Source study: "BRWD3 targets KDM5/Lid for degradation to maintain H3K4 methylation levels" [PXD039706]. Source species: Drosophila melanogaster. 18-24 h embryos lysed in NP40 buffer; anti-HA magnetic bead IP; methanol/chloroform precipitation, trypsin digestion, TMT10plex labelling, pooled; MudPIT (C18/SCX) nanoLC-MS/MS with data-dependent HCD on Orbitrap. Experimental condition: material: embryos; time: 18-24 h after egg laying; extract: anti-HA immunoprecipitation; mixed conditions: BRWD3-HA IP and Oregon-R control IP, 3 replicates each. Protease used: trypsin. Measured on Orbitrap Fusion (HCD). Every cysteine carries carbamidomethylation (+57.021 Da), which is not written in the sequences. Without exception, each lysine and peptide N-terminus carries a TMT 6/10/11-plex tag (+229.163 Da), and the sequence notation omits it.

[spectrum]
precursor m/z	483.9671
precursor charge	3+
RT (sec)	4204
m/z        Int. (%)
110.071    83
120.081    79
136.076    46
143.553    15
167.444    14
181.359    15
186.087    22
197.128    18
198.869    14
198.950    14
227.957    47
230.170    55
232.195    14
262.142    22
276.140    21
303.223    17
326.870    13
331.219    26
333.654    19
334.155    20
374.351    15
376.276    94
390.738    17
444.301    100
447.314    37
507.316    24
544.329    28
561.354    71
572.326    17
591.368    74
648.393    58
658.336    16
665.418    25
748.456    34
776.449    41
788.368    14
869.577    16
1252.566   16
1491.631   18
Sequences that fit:
  TLFGQLNAK: near certain, 99%
Precursor error: +2.6 ppm
Matched intensity: 57%
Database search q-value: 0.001
Protein: Methionine--tRNA ligase, cytoplasmic (MetRS, A1ZBE9)
Protein positions: 758-766
Measured neutral mass: 1448.879 Da
Peak annotations: imm(F) 120.081, internal-GQ 186.087, cleaved tag 230.170, a1+ 303.223, b1+ 331.219, y1+ 376.276, b2+ 444.301, y2+ 447.314, y3-NH3+ 544.329, y3+ 561.354, b3+ 591.368, b4+ 648.393, a5+ 748.456, b5+ 776.449